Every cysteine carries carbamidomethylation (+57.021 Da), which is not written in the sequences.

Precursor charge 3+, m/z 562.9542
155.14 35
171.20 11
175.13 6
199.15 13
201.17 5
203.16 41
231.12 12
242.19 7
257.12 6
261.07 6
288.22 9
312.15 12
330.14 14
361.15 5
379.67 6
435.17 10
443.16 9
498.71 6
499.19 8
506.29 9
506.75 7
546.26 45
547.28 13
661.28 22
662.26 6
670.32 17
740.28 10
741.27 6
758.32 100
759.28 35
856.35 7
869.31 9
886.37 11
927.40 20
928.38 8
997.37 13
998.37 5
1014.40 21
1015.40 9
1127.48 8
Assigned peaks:
175.13  y1
203.16  a2
231.12  b2
361.15  y3
379.67  y7(2+)
435.17  y8-17(2+) or y8-18(2+)
498.71  y9-18(2+)
546.26  y5
547.28  y5 isotope
661.28  y6
662.26  y6 isotope
740.28  y7-18
758.32  y7
759.28  y7 isotope
886.37  y8
1014.40  y9
1015.40  y9 isotope
1127.48  y10
Interpretation: VMESLIQQPN[Deamidated]GKGER (0.90)
Modified residues: deamidation on N10
Elemental formula: C70H119N21O25S
Error: +0.1 ppm
Share of listed intensity explained: 60%
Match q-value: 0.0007
Protein: Carboxysome assembly protein CcmM (Tery_3849, Q10XY3)
Protein positions: 536-550
Taxon: Trichodesmium erythraeum
Residues whose order the peaks leave open: V1-M2, E3-L5, G11-K12, G13-E14

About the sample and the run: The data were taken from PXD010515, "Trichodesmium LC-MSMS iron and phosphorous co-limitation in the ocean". The material is from Trichodesmium erythraeum IMS101. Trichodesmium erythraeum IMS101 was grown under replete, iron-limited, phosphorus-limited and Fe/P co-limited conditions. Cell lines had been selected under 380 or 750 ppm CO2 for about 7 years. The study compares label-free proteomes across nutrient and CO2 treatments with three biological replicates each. Sample details: strain: IMS101. Protease for the digest: trypsin. The instrument used was Orbitrap Fusion. Fragment tolerance: 0.5 m/z.